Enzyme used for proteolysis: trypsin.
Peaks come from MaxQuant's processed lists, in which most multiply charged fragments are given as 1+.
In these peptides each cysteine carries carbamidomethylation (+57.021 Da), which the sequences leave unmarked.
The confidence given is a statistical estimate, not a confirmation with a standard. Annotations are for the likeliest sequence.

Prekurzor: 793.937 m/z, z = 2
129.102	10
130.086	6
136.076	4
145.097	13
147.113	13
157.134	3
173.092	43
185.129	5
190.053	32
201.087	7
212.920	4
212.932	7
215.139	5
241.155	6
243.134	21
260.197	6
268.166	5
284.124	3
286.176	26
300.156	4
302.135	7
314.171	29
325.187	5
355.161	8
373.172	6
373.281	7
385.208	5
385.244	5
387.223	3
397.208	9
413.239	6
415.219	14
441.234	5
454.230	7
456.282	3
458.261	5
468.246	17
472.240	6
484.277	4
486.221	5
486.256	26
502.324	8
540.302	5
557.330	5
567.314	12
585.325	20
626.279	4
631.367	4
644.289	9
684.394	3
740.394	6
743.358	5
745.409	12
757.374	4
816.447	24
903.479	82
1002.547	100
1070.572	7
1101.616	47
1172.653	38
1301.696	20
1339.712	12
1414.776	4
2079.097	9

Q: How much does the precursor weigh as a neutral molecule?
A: Subtract 1.00728 from the m/z and multiply the result by 2: 1585.859 Da.

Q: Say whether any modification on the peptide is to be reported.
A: None.

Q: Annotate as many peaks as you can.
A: 129.102 = y1-18; 130.086 = y1-17; 145.097 = a2; 147.113 = y1; 157.134 = internal-AL-28; 173.092 = b2; 185.129 = internal-AL; 201.087 = internal-EA; 215.139 = internal-LE-28; 243.134 = internal-LE; 260.197 = y2; 268.166 = b3-18; 286.176 = b3; 300.156 = internal-EAV; 314.171 = internal-ALE; 373.281 = y3; 385.208 = internal-ALEA; 387.223 = a4; 397.208 = b4-18; 413.239 = internal-LEAV; 415.219 = b4; 458.261 = a5; 468.246 = b5-18; 486.221 = internal-NEEL; 486.256 = b5; 502.324 = y4; 557.330 = a6; 567.314 = b6-18; 585.325 = b6; 631.367 = y5; 684.394 = b7; 745.409 = y6; 816.447 = y7; 903.479 = y8; 1002.547 = y9; 1101.616 = y10; 1172.653 = y11; 1301.696 = y12; 1414.776 = y13

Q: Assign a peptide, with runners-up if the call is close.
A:
1) TALEAVVSANEELIK | confident

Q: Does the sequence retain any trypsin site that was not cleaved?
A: Missed sites: 0.

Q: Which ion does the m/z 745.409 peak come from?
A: m/z 745.409 represents y6, namely the last 6 residues (NEELIK), charge 1+.

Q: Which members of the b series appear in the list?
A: b2, b3, b4, b5, b6 and b7.